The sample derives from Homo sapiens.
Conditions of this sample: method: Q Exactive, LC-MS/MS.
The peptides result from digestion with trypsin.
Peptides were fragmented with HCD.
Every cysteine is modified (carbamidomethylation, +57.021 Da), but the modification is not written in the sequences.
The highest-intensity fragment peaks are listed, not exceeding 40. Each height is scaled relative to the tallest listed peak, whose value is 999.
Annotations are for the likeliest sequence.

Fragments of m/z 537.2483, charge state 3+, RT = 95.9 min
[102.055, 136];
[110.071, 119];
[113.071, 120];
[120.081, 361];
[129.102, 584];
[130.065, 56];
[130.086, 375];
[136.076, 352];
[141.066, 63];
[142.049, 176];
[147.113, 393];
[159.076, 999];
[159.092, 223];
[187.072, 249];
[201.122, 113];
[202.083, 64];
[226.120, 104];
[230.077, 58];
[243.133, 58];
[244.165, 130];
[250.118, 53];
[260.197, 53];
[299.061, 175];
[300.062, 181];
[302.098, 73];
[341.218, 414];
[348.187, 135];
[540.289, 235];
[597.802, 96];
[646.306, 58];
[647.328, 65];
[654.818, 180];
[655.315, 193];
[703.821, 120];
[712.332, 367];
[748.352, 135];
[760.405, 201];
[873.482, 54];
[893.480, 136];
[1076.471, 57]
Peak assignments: 159.076 (a2); 129.102 (y1-H2O); 147.113 (y1); 130.086 (y1-NH3); 712.332 (y11++); 120.081 (immonium F); 187.072 (b2); 540.289 (y8++); 159.092 (immonium W); 655.315 (y10++ M+1); 654.818 (y10++); 893.480 (y7); 102.055 (immonium E); 348.187 (y3); 703.821 (y11-NH3++); 597.802 (y9++); 302.098 (b3); 202.083 (SN internal); 243.133 (LE internal); 646.306 (y10-NH3++); 230.077 (DN internal)
Suggested sequence: N(+0.98)ADNDWFRLESNK
Certainty: 99%
Alternatives: none
PTMs: deamidation on N1 | Molecular formula: C69H100N20O25 | Calculated monoisotopic mass: 1608.7168 Da | Mass error: +3.9 ppm | Explained intensity: 66% | Residues the ladder does not order: N1-A2, F7-E10, S11-N12